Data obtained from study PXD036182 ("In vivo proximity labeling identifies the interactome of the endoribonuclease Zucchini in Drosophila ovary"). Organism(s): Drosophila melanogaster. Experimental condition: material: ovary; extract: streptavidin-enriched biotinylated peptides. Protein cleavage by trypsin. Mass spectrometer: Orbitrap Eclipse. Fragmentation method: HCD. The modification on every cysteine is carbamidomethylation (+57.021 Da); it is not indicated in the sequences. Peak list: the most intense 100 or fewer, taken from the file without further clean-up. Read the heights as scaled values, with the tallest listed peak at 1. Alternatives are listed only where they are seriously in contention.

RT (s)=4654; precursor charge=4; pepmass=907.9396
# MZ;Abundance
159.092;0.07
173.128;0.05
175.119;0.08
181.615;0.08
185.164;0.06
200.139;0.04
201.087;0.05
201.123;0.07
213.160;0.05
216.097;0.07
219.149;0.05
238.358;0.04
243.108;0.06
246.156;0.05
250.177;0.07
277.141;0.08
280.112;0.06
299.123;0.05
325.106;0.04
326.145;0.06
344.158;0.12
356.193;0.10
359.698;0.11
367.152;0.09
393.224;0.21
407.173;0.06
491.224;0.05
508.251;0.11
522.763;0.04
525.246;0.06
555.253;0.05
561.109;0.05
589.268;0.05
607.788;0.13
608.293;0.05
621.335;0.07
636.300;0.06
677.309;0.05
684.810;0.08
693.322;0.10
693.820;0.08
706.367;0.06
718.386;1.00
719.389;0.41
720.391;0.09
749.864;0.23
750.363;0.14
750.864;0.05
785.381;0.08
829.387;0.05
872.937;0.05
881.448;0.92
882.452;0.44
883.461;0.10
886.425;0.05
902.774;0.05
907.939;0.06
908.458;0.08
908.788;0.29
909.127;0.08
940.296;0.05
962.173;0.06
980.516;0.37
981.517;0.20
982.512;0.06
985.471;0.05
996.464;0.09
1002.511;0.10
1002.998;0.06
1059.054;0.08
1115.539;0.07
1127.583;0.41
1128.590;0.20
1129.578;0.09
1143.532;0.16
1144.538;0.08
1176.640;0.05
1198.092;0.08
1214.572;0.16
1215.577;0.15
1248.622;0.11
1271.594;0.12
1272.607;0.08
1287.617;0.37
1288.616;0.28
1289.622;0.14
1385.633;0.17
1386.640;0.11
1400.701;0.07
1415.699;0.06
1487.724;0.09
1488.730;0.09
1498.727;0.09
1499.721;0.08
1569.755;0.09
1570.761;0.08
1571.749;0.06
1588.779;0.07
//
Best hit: NTQFWRYFAGNLASGGAAGATSLCFVYPLDFAR, 99%
PTMs: only the fixed ones
Calculated mass: 3627.7358 Da
Mass error: -1.8 ppm
Protein: ADP,ATP carrier protein (sesB, Q26365)
Location: 121-153
Protein's organism: Drosophila melanogaster
Ion assignments:
175.119 → y(1)
246.156 → y(2)
393.224 → y(3)
508.251 → y(4)
621.335 → y(5)
718.386 → y(6)
359.698 → y(6)^2
881.448 → y(7)
980.516 → y(8)
1127.583 → y(9)
1287.617 → y(10)
1400.701 → y(11)
1487.724 → y(12)
1588.779 → y(13)
216.097 → b(2)
344.158 → b(3)
491.224 → b(4)
677.309 → b(5)
996.464 → b(7)
1143.532 → b(8)
1214.572 → b(9)
607.788 → b(9)^2
1271.594 → b(10)
636.300 → b(10)^2
1385.633 → b(11)
693.322 → b(11)^2
1498.727 → b(12)
749.864 → b(12)^2
1569.755 → b(13)
785.381 → b(13)^2
985.471 → b(19)^2
326.145 → b(3)-18
684.810 → b(11)-17^2
1115.539 → a(8)
907.939 → precursor^4
173.128 → int SL-28
201.123 → int SL
243.108 → int AGN
356.193 → int AGNL
407.173 → int CFV
159.092 → imm(W)
608.293 → b(9)^2 M+1
693.820 → b(11)^2 M+1
719.389 → y(6) M+1
720.391 → y(6) M+2
750.363 → b(12)^2 M+1
750.864 → b(12)^2 M+2
882.452 → y(7) M+1
883.461 → y(7) M+2
981.517 → y(8) M+1
982.512 → y(8) M+2
1128.590 → y(9) M+1
1144.538 → b(8) M+1
1215.577 → b(9) M+1
1272.607 → b(10) M+1
1288.616 → y(10) M+1
1289.622 → y(10) M+2
1386.640 → b(11) M+1
1488.730 → y(12) M+1
1499.721 → b(12) M+1
1570.761 → b(13) M+1